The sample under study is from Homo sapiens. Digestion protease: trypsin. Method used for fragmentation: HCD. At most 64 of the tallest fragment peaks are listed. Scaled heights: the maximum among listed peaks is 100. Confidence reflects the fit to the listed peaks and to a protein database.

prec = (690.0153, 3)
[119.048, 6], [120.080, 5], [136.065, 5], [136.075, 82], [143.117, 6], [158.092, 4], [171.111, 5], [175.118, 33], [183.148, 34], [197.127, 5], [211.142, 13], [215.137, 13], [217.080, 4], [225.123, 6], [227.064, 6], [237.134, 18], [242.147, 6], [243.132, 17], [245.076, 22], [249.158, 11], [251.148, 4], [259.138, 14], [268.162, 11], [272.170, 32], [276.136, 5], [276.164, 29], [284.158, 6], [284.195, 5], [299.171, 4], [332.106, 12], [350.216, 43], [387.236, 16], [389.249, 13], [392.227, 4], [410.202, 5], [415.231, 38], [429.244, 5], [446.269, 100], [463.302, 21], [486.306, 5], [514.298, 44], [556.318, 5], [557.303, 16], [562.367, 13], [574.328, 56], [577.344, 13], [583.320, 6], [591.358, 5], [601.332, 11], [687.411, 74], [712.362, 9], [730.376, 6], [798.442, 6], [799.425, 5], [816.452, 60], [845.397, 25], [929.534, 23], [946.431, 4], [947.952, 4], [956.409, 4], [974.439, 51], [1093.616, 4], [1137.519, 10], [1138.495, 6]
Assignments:
446.27  y4+
136.08  imm. Y
687.41  y6+
816.45  y7+
574.33  y5+
175.12  y1+
276.16  y2+
929.53  y8+
245.08  internal ED
243.13  internal LE
557.30  y5-NH3+
259.14  y2-NH3+
389.25  y3+
215.14  internal IT
332.11  internal SED
143.12  internal GI-CO
225.12  internal LE-H2O
242.15  a3+
227.06  internal ED-H2O
798.44  y7-H2O+
799.43  y7-NH3+
556.32  y5-H2O+
197.13  internal IT-H2O
171.11  internal GI
429.24  y4-NH3+
120.08  imm. F
217.08  internal SE
158.09  y1-NH3+
299.17  internal IQG
Top candidate: [Acetyl]-AVGFVSEDEYLEIQGITR
Confidence: highly likely, 90%
PTMs: acetylation on the N-terminus | Chemical formula: C92H142N22O32 | Precursor error: +3.9 ppm | Bonds covered: 8 of 17 | Organism: Homo sapiens | Neutral mass: 2067.024 Da | Residues the ladder does not order: A1-Y10